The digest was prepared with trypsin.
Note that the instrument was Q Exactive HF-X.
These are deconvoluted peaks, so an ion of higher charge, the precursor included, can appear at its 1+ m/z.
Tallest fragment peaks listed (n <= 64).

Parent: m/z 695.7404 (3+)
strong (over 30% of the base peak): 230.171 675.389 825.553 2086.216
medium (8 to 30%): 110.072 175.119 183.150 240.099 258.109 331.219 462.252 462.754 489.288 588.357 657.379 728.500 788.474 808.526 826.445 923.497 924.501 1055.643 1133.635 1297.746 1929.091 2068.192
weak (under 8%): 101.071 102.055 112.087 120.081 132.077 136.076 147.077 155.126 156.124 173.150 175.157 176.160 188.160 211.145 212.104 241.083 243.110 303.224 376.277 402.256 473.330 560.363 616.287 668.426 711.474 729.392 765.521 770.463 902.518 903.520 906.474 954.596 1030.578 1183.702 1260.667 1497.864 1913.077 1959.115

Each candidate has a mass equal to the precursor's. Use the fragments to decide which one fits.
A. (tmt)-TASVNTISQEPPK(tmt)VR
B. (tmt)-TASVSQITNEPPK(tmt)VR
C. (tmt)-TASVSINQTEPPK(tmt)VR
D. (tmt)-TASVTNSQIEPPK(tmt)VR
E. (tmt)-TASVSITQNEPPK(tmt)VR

C, peptide (tmt)-TASVSINQTEPPK(tmt)VR. How many b and y ions does each candidate match? 10 for A, 11 for B, 17 for C, 10 for D and 13 for E.

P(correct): 0.99
Fragment ions: immonium Q = 101.071 | immonium E = 102.055 | immonium R-NH3 = 112.087 | y1 = 175.119 | tag ion = 230.171 | NQ internal = 243.110 | a1 = 303.224 | b1 = 331.219 | b2 = 402.256 | b3 = 489.288 | a4 = 560.363 | b4 = 588.357 | b5-H2O = 657.379 | b5 = 675.389 | y4-NH3 = 711.474 | y4 = 728.500 | b6-H2O = 770.463 | b6 = 788.474 | y5-NH3 = 808.526 | y5 = 825.553 | b7 = 902.518 | b7 13C = 903.520 | y6 = 954.596 | b8 = 1030.578 | y7 = 1055.643 | y8 = 1183.702 | b10 = 1260.667 | y9 = 1297.746 | y11 = 1497.864